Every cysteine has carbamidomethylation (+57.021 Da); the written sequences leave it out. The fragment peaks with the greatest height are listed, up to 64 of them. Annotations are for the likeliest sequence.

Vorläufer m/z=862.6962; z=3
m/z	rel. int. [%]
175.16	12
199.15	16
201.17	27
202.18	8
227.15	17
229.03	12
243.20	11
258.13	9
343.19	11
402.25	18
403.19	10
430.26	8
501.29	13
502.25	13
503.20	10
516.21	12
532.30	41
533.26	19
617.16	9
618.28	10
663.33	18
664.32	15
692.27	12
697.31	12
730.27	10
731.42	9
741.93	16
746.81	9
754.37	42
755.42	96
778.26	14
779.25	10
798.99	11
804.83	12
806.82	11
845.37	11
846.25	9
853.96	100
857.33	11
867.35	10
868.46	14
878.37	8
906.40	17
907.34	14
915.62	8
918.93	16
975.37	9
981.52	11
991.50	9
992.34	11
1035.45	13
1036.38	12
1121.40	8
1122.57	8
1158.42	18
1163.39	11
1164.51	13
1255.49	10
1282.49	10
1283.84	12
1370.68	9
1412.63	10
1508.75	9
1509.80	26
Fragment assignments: 175.16 [y1] | 201.17 [a2] | 229.03 [b2] | 343.19 [b3] | 430.26 [b4] | 532.30 [y4] | 533.26 [y4+i] | 663.33 [y5] | 697.31 [y11-18^2] | 741.93 [y12^2] | 778.26 [y6] | 806.82 [y13^2] | 906.40 [y7] | 918.93 [y15^2] | 975.37 [b8] | 1035.45 [y8] | 1158.42 [b10-17] | 1163.39 [y9]
Leading candidate: DINSCCPQEATM(ox)QEQDMPFLR 0.99
Precursor error: +0.5 ppm | Intensity explained: 28% | Backbone bonds with an ion: 13 of 20 | Protein match: E3 ubiquitin-protein ligase MYCBP2 (MYCBP2, O75592) | Residues: 2565-2585 | Observed mass: 2585.067 Da

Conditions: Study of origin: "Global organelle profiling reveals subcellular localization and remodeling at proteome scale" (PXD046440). Organisms in this study: Homo sapiens and Human coronavirus OC43. The study maps the subcellular location of human proteins by immuno-capture of organelles and subcellular structures from HEK293 cells carrying CRISPR-introduced endogenous tags, followed by mass spectrometry. It also profiles how protein localization changes after infection with coronavirus OC43. A centrifugation-based nuclear/organelle/cytosol fractionation complements the immunoprecipitations. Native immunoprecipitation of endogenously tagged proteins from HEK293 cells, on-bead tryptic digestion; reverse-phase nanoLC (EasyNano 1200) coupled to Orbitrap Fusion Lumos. Experimental condition: strain: HEK293; material: cells. Cleavage enzyme: trypsin. Run on Orbitrap Fusion Lumos, fragmented with HCD. Fragment tolerance: 0.5 m/z.